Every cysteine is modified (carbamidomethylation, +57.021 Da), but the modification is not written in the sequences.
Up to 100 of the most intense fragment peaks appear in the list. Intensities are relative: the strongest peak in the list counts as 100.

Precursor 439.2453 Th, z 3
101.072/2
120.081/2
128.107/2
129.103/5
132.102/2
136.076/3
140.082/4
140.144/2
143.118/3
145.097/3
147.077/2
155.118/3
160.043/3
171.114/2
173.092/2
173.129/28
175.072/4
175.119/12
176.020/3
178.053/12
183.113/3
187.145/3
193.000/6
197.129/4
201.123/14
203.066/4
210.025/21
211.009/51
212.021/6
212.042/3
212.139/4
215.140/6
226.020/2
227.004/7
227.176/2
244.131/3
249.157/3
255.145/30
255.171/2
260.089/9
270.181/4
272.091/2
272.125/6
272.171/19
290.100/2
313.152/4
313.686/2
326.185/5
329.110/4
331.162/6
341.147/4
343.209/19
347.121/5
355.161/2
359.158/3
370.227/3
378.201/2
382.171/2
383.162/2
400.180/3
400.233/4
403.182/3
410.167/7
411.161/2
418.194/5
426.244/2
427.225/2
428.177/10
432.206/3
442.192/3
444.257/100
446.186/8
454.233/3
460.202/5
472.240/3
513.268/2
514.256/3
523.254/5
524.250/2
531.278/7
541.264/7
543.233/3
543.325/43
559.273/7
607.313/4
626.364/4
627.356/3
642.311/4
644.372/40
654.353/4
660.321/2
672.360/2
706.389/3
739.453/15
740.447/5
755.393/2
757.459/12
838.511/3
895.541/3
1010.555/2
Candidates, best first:
  LSSDGVLTVTAPR - 99%
PTMs: none
Molecular formula: C56H98N16O20
Theoretical neutral mass: 1314.7143 Da
Explained intensity: 63%
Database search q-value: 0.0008
Residues whose order the peaks leave open: L1-S2, S3-D4
Ion assignments: {"175.119": "y1", "272.171": "y2", "343.209": "y3", "444.257": "y4", "543.325": "y5", "644.372": "y6", "757.459": "y7", "201.123": "b2", "403.182": "b4", "460.202": "b5", "559.273": "b6", "672.360": "b7", "255.145": "y2-NH3", "326.185": "y3-NH3", "426.244": "y4-H2O", "626.364": "y6-H2O", "313.686": "y6-H2O^2", "739.453": "y7-H2O", "370.227": "y7-H2O^2", "838.511": "y8-H2O", "895.541": "y9-H2O", "1010.555": "y10-H2O", "183.113": "b2-H2O", "442.192": "b5-H2O", "541.264": "b6-H2O", "755.393": "b8-H2O", "173.129": "a2", "432.206": "a5", "531.278": "a6", "145.097": "internal TA-CO", "147.077": "internal SS-CO", "173.092": "internal TA", "175.072": "internal SS", "187.145": "internal LT-CO", "197.129": "internal LT-H2O", "203.066": "internal SD", "215.140": "internal LT", "260.089": "internal SDG", "270.181": "internal GVL", "272.125": "internal DGV", "290.100": "internal SSD", "347.121": "internal SSDG", "359.158": "internal SDGV"}

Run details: Proteins were digested with trypsin. Instrument used: Q Exactive. Fragmentation used: HCD.